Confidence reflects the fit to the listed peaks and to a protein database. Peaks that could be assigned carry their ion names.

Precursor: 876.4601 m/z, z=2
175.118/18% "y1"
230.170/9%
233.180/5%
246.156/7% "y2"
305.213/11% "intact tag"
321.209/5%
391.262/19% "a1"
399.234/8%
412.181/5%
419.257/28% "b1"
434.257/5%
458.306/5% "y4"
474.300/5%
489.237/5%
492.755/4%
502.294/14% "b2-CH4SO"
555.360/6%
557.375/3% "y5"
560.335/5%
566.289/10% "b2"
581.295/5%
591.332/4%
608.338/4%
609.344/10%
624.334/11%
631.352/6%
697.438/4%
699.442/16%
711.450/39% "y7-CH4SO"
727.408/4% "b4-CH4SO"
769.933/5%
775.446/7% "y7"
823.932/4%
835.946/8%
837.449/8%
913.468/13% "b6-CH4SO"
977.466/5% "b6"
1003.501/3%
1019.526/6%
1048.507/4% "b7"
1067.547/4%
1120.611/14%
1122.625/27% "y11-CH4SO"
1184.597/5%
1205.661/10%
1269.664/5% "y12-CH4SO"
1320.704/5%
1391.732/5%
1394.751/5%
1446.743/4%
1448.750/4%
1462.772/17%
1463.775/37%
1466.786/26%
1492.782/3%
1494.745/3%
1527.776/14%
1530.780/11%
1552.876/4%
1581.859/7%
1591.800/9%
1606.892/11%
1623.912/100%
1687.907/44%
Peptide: [+304.2071]-NM[+15.9949]PQADAM[+15.9949]VLVAR, 0.90
Calculated monoisotopic mass: 1750.9031 Da | Error: +1.5 ppm | Share of listed intensity explained: 30% | Backbone bonds with an ion: 8 of 12 | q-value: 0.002 | From protein: Nuclear receptor coactivator 5 (Ncoa5, Q91W39) | Species: Mus musculus | Observed mass: 1750.906 Da | Order taken from the database: P3-D6, L10-V11

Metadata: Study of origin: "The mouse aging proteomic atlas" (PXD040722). The sample derives from Mus musculus. Experimental condition: strain: C57BL/6J; genotype: wild type; mixed in run: ages 6, 15, 24 and 30 months. The proteins were cleaved with trypsin. Instrument | Orbitrap Fusion Lumos.